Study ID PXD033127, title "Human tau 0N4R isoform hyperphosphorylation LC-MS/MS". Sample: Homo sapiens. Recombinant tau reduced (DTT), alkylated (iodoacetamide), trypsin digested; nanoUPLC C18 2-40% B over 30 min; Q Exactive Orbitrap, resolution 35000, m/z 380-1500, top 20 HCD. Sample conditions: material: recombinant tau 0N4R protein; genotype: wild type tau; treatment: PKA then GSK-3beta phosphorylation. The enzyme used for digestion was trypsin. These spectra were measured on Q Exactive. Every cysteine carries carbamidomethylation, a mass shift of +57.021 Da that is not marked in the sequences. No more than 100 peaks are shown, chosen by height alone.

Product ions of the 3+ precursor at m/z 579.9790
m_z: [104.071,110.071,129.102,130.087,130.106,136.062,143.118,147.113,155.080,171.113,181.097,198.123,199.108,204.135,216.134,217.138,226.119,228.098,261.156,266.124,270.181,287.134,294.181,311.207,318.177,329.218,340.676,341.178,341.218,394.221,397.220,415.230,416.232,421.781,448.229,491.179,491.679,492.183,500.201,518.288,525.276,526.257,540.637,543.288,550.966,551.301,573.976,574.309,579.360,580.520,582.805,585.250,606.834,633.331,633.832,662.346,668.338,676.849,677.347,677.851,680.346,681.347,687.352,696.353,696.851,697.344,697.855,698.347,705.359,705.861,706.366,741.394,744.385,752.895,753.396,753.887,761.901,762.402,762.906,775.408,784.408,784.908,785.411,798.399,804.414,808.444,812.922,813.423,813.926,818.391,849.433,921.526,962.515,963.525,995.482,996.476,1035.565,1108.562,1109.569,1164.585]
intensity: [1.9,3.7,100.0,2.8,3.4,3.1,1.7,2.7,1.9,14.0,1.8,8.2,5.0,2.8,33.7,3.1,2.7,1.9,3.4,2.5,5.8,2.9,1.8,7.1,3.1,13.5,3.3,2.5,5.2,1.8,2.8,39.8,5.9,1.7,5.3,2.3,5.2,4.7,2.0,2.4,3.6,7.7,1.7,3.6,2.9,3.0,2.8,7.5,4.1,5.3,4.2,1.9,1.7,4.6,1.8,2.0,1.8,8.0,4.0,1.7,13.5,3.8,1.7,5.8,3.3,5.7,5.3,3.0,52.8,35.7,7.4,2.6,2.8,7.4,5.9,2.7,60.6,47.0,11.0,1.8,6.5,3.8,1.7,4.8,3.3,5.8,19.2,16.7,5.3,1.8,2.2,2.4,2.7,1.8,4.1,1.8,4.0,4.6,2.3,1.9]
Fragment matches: y1 +K (147.113), y2 +G (204.135), y3 +G (261.156), y4 +G (318.177), y5 +P (415.230), y6 +Q (543.288), y7 +H (680.346), y7(2+) (340.676), y8 +K (808.444), y9 +L (921.526), y10 +N (1035.565), y10(2+) (518.288), y11(2+) +E (582.805), y12(2+) +T (633.331), y13(2+) +S (676.849), y14(2+) +G (705.359), y15(2+) +I (761.901), y16(3+) +K (550.966), b2 +SK (216.134), b3 +I (329.218), y1-H2O (129.102), y1-NH3 (130.087), y6-NH3 (526.257), y13-NH3(2+) (668.338), y14-H2O(2+) (696.353), y15-H2O(2+) (752.895), b2-H2O (198.123), b2-NH3 (199.108), b3-H2O (311.207), prec-H2O(3+) (573.976), internal IG-CO (143.118), internal PG (155.080), internal IG (171.113), internal QP (226.119), internal HQ (266.124), internal KHQ (394.221), immonium H (110.071), y1-H2O+i (130.106), b2+i (217.138), y7(2+)+i (341.178), y5+i (416.232), y16(3+)+i (551.301), y12(2+)+i (633.832), y13(2+)+i (677.347), y13(2+)+2i (677.851), y7+i (681.347), y14-H2O(2+)+i (696.851), y14(2+)+i (705.861), y14(2+)+2i (706.366), y15-H2O(2+)+i (753.396), y15(2+)+i (762.402), y15(2+)+2i (762.906)
Best match: SKIGSTENLKHQPGGGK
Certainty: very strong, 99%
Precursor error: -1.0 ppm
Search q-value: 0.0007
Protein match: Microtubule-associated protein tau (MAPT, P10636)
Residues: 575-591
Neutral mass: 1736.915 Da
Stretches of unproven order: none